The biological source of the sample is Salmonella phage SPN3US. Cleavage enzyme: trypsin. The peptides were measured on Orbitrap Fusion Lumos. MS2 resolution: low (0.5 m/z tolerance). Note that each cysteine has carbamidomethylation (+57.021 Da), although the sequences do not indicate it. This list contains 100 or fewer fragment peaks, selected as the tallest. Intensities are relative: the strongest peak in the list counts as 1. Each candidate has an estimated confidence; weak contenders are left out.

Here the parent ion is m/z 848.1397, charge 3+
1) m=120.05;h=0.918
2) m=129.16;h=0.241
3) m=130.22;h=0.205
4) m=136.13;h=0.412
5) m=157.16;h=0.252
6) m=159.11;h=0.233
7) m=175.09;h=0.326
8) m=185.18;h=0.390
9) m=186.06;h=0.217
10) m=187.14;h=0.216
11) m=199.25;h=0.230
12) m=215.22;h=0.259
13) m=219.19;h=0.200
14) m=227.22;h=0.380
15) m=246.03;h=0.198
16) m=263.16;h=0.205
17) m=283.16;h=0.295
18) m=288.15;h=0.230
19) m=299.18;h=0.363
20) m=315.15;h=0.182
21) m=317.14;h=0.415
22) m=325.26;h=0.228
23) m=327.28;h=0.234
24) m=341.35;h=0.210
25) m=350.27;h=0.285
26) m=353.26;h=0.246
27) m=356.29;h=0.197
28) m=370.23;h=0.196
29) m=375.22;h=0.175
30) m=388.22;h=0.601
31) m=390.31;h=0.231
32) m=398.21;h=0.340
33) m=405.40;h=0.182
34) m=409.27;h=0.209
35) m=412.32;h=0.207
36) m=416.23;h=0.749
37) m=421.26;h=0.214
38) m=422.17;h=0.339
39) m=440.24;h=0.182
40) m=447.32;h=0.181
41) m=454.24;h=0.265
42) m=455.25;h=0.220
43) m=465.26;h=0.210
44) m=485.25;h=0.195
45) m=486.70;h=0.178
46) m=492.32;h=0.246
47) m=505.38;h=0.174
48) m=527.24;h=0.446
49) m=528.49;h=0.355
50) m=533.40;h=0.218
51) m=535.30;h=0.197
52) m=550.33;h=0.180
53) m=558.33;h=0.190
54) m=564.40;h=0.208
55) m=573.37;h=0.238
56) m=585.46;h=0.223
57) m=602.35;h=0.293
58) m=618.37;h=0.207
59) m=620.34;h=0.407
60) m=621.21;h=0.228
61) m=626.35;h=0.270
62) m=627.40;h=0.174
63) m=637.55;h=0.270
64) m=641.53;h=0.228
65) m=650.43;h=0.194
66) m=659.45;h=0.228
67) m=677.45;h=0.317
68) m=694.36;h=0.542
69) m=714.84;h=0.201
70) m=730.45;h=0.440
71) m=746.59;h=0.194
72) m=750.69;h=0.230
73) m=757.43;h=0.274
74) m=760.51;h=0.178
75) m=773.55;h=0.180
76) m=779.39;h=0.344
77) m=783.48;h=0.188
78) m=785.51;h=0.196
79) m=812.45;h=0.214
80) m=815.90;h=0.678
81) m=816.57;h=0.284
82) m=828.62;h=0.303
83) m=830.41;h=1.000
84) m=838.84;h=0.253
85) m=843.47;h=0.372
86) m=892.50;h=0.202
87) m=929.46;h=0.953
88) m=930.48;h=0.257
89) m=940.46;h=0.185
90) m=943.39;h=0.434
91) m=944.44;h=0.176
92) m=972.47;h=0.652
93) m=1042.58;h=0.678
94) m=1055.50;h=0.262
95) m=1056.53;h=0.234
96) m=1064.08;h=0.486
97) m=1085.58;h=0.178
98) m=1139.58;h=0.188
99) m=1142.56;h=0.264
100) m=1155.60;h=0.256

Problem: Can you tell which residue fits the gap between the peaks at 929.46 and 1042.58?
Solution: Observed difference: 113.12. Matching residue: leucine or isoleucine (L/I). Residue mass: 113.08.

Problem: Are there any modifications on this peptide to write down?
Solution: None to report.

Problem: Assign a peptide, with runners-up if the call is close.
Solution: ATSGVPGKFQTAIELIVGFVHGSVK, probability 95%

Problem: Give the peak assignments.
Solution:
- Imm-F, 120.05
- y2+, 246.03
- y3-H2O+, 315.15
- b4+, 317.14
- y4+, 390.31
- b5-H2O+, 398.21
- b5+, 416.23
- y9++, 465.26
- a6+, 485.25
- y5+, 527.24
- b12-H2O++, 564.40
- b12++, 573.37
- y6+, 626.35
- y19+++, 677.45
- b14++, 694.36
- y7+, 773.55
- y15++, 785.51
- y8-H2O+, 812.45
- y8+, 830.41
- y9+, 929.46
- y9+ 13C, 930.48
- y10+, 1042.58
- y20++, 1064.08
- y11+, 1155.60

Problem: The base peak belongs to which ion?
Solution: Peak m/z 830.41 -> y8+: the last 8 residues (GFVHGSVK), charge 1+.